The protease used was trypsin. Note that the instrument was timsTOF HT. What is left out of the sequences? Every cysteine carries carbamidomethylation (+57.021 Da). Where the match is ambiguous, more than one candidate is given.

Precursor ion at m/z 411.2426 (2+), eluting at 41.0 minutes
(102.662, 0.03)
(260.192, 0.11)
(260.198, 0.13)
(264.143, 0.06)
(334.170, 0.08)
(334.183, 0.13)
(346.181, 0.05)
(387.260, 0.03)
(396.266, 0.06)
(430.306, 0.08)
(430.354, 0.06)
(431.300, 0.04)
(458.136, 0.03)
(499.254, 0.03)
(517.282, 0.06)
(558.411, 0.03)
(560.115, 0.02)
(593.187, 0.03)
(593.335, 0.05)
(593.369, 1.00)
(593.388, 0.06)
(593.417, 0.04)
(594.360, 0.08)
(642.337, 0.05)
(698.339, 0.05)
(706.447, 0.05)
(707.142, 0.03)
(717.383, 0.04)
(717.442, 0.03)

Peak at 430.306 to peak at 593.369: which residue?
Peak-to-peak difference 163.063; matches tyrosine (Y), residue mass 163.063.

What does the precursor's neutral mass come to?
Applying (m/z − 1.00728) × 2 yields 820.471 Da.

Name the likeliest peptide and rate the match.
DIYGILK
Est. probability: 0.95

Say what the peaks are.
593.369 y5 | 260.198 y2 | 430.306 y4 | 706.447 y6

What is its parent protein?
Uncharacterized protein (D1632_11715, A0A3M7L8K2), residues 316 to 322; it is shared, with other genes numbering 1.